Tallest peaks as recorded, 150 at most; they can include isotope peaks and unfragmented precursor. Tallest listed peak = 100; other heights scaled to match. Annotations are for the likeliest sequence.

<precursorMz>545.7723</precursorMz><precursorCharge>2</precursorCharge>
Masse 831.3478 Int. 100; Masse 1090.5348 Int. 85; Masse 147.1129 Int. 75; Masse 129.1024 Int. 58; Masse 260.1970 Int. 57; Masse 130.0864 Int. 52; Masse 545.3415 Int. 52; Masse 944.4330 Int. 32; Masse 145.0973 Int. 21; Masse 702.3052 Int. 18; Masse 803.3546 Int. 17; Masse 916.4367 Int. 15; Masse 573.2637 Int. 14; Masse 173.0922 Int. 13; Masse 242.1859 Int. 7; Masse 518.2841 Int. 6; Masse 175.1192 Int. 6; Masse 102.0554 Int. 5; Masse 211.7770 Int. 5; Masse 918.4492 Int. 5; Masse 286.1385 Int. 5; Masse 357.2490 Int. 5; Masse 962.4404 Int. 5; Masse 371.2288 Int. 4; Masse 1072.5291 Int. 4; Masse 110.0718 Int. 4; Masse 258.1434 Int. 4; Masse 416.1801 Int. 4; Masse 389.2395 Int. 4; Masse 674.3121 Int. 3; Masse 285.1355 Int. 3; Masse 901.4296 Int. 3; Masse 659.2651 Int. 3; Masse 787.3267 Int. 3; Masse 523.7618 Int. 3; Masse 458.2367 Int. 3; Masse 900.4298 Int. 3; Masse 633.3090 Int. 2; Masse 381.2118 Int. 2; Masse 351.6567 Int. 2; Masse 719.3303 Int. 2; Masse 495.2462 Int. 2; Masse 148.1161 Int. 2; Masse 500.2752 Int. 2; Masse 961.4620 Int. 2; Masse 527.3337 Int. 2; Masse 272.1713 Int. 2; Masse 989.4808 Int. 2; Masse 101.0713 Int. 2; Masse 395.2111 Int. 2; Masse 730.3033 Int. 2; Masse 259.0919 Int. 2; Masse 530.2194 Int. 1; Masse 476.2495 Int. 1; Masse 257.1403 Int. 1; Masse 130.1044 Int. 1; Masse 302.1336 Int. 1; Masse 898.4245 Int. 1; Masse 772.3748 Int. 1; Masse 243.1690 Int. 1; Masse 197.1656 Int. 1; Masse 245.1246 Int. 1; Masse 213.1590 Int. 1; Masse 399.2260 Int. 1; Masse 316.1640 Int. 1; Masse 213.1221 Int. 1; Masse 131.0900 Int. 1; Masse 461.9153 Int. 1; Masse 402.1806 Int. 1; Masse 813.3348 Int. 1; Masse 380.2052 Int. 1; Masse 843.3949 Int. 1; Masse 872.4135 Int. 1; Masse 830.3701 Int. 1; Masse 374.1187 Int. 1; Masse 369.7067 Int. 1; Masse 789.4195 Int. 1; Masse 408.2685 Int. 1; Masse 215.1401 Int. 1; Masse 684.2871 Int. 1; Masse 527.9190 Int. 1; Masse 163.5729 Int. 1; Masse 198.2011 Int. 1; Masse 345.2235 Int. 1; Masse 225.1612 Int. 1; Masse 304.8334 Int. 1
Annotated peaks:
147.1129 y1 +K
260.1970 y2 +L
389.2395 y3 +E
518.2841 y4 +E
633.3090 y5 +D
395.2111 y6++ +R
918.4492 y7 +E
495.2462 y8++ +A
173.0922 b2 +TA
302.1336 b3 +E
458.2367 b4 +R
573.2637 b5 +D
702.3052 b6 +E
351.6567 b6++
831.3478 b7 +E
416.1801 b7++
944.4330 b8 +L
129.1024 y1-H2O
130.0864 y1-NH3
242.1859 y2-H2O
243.1690 y2-NH3
371.2288 y3-H2O
500.2752 y4-H2O
901.4296 y7-NH3
813.3348 b7-H2O
145.0973 a2
674.3121 a6
803.3546 a7
916.4367 a8
1090.5348 p
259.0919 internal EE
374.1187 internal DEE
530.2194 internal ERDE
102.0554 E immonium
130.1044 y1-H2O isotope
131.0900 y1-NH3 isotope
148.1161 y1 isotope
Best match: TAERDEELK (99%)
PTMs: none | Elemental formula: C44H75N13O19 | Error: -0.2 ppm | Intensity explained: 81% | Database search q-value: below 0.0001 | Order not shown by the fragments: none

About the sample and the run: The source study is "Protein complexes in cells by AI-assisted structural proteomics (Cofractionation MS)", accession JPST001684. The biological material was derived from Bacillus subtilis subsp. subtilis str. 168. The sample: strain: 168. The proteins were cleaved with trypsin. Measured on Q Exactive.